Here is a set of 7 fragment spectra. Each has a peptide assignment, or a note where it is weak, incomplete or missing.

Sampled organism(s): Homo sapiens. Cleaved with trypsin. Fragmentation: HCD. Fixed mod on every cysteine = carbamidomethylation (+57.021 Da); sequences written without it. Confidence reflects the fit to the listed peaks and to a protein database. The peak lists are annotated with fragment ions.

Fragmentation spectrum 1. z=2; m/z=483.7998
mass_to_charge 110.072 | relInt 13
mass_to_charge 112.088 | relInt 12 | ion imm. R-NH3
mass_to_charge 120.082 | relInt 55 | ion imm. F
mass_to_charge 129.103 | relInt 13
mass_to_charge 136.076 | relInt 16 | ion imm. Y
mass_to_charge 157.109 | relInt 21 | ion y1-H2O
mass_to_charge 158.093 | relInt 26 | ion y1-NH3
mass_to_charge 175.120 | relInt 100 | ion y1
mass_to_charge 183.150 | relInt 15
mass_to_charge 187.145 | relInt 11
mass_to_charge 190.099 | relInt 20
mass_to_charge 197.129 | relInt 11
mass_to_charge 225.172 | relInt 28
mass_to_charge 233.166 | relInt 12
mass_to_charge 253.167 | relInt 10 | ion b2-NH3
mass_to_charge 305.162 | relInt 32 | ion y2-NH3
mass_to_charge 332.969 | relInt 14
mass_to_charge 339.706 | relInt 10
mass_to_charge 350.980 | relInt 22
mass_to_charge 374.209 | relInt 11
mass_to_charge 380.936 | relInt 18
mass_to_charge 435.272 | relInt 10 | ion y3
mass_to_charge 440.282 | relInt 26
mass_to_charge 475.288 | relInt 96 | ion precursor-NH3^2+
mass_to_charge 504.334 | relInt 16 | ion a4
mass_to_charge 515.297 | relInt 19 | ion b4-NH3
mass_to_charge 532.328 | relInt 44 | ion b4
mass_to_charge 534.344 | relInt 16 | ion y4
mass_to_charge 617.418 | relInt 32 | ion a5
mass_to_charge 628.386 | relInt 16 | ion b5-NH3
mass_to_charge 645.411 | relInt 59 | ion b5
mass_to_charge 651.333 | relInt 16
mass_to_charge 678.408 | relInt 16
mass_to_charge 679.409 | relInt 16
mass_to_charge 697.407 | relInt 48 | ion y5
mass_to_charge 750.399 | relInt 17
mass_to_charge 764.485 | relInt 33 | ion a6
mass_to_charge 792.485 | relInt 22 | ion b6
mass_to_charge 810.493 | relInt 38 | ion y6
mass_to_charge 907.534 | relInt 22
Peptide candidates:
1. RLYVIFR | firm, 99%
Source protein: NEDD4-like E3 ubiquitin-protein ligase WWP1 (WWP1, Q9H0M0); Protein positions: 595-601

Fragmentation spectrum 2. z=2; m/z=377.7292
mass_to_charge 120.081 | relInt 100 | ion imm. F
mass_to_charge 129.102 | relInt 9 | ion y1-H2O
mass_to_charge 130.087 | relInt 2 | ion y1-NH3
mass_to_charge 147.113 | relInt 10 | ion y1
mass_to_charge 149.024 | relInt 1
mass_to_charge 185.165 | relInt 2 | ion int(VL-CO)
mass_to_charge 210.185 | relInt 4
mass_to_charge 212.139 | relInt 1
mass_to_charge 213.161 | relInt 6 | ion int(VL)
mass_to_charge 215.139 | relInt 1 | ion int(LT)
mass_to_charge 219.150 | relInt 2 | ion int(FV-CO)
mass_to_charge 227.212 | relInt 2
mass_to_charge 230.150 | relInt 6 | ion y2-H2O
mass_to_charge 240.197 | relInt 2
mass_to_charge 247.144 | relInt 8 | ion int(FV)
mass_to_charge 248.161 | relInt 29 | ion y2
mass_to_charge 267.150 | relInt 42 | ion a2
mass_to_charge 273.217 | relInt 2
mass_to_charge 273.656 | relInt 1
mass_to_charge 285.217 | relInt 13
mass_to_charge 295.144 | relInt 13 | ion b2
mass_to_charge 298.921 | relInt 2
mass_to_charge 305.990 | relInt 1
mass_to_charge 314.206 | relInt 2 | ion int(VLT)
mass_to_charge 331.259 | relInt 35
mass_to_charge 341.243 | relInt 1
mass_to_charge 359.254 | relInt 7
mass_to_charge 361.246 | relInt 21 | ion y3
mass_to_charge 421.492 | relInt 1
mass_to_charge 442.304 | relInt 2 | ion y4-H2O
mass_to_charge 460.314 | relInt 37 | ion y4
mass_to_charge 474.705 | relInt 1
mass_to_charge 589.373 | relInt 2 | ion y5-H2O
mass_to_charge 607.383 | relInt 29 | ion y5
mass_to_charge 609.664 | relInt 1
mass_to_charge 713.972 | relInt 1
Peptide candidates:
1. FFVLTK | firm, 99%
Source protein: Tyrosine-protein kinase ITK/TSK (ITK, Q08881); Protein positions: 30-35

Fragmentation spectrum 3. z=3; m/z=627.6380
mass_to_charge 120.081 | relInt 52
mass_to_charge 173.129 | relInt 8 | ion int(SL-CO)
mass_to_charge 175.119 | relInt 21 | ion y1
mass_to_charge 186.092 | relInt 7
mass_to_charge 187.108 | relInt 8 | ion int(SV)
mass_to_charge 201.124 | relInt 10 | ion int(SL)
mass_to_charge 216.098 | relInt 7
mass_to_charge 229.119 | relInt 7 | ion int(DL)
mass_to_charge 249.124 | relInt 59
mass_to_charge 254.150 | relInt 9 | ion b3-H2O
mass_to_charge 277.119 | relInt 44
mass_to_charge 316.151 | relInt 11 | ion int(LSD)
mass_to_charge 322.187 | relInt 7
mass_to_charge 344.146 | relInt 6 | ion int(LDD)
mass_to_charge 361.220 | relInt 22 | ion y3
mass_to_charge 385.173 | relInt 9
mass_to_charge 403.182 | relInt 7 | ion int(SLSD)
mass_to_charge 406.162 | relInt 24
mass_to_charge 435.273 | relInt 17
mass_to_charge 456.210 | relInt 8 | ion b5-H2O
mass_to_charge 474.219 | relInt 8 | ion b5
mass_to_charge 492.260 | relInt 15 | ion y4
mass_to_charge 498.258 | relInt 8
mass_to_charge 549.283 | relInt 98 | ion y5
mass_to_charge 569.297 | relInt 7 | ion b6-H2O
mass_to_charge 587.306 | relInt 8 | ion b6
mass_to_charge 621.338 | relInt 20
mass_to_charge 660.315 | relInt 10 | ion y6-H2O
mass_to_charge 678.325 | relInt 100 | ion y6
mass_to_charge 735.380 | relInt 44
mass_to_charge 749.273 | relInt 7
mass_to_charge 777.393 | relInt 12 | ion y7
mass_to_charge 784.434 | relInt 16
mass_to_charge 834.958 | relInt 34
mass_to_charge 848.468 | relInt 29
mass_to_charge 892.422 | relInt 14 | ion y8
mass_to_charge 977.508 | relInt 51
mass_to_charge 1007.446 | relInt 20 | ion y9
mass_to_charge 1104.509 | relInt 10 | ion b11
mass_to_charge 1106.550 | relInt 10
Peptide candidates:
1. ASLSDLSSLDDVEGMSVR | firm, 99%
Source protein: E3 ubiquitin-protein ligase RNF34 (RNF34, Q969K3); Protein positions: 253-270

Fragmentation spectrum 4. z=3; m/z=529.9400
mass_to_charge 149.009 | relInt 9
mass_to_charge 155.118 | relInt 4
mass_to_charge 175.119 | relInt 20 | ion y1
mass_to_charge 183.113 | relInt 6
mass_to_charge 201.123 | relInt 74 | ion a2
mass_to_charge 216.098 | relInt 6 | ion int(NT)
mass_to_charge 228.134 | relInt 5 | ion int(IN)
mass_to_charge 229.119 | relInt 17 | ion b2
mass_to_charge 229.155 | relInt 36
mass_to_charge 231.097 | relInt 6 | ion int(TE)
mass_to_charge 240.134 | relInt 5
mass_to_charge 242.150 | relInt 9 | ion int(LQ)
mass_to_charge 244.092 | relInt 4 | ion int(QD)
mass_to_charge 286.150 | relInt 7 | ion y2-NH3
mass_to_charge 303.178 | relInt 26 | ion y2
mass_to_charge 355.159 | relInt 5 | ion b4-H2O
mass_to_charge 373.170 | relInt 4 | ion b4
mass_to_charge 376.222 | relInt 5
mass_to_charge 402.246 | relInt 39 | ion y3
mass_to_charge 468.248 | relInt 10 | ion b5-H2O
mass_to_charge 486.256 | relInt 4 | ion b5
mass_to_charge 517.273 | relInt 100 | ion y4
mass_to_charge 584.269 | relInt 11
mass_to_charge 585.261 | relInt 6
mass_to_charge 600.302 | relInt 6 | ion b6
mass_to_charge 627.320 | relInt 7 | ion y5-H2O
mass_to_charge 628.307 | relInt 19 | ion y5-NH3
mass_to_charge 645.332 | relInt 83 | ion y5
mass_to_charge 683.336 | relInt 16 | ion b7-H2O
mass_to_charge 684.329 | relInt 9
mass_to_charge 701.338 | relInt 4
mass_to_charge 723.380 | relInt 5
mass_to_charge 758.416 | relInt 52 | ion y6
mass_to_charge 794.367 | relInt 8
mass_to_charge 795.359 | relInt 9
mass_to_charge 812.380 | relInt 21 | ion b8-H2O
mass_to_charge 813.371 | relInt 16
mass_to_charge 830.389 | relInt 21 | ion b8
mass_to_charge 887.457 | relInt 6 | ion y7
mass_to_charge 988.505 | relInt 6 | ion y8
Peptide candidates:
1. N[+0.9840]LGSINTELQDVQR | good, 90%
Source protein: Vesicle-trafficking protein SEC22b (SEC22B, O75396); Protein positions: 134-147

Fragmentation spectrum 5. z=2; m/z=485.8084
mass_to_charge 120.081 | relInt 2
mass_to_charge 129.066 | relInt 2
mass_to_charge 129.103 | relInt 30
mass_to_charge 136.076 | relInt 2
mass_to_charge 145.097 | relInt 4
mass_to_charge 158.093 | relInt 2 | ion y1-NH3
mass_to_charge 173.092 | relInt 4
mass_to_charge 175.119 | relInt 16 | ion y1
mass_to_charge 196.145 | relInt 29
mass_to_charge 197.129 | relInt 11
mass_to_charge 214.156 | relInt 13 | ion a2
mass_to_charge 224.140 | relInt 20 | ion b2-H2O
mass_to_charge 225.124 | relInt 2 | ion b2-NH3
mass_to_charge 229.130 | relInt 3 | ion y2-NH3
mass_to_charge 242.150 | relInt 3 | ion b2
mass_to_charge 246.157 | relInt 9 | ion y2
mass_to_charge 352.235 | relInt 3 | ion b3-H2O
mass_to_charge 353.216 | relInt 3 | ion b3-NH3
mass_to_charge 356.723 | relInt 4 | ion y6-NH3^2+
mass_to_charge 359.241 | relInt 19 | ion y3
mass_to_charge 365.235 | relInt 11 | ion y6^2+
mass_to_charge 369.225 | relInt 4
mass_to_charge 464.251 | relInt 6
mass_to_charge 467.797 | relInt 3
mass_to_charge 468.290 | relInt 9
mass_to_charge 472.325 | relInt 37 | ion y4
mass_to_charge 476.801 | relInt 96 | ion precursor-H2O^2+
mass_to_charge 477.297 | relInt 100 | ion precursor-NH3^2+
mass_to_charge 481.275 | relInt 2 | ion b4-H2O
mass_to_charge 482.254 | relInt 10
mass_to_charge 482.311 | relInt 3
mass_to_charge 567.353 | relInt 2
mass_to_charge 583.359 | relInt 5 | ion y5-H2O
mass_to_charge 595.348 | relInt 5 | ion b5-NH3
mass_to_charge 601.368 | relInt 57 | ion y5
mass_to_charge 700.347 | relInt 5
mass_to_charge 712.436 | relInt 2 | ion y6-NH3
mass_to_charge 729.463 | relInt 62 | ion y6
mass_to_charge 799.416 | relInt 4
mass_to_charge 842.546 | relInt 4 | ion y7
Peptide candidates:
1. QLKEILAR | firm, 99%

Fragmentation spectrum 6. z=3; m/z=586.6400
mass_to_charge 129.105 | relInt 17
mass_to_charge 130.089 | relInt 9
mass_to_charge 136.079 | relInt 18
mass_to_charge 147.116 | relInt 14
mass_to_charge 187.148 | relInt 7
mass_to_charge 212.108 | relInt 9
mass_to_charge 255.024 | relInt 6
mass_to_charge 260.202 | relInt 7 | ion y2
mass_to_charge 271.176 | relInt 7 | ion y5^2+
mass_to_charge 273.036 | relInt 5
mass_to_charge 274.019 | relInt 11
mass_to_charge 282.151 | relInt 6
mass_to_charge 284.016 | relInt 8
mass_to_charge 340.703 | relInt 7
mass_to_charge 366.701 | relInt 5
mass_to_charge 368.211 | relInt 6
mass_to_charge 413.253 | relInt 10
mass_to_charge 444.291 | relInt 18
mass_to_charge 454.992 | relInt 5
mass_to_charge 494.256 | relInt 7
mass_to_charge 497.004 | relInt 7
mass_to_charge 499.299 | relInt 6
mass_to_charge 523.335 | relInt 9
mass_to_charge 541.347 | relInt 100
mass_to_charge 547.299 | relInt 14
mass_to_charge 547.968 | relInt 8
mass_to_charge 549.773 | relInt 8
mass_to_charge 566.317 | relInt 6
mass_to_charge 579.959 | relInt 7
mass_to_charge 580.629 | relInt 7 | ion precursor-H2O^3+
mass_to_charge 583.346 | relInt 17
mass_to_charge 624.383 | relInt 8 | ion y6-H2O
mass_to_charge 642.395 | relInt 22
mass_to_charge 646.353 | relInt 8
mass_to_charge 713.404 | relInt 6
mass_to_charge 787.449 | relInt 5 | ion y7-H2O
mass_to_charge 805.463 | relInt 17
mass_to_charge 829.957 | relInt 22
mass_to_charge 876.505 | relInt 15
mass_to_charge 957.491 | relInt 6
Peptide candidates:
1. [+42.0106]-SKRPNPCAYTPPSLK | tentative, 60%

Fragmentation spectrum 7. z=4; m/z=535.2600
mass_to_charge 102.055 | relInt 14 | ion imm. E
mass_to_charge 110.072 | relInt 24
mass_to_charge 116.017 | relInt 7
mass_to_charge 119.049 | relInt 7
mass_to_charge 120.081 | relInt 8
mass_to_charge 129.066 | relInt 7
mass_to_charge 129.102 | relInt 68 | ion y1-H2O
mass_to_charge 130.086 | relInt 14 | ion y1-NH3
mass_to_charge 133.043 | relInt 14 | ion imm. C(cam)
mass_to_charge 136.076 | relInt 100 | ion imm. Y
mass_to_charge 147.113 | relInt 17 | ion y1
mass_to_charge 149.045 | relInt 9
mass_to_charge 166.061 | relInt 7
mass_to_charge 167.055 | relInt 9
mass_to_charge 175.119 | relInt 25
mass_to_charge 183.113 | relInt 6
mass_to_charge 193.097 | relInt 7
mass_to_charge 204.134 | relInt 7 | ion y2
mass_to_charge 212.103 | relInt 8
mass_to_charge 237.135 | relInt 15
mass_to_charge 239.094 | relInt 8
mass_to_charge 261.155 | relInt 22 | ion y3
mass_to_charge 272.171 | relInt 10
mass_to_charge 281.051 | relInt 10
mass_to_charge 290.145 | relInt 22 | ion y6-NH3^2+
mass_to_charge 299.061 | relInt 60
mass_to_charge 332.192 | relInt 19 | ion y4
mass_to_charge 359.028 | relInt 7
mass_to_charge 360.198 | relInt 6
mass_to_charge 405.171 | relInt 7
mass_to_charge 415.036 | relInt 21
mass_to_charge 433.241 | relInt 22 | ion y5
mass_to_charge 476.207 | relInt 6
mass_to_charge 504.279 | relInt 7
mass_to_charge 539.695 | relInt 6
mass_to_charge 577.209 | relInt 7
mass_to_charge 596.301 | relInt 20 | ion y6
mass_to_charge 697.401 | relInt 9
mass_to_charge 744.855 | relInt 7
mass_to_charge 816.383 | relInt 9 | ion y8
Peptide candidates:
1. VKDKVQYECATGYYTAGGK | good, 90%
Source protein: Coagulation factor XIII B chain (F13B, P05160); Protein positions: 172-190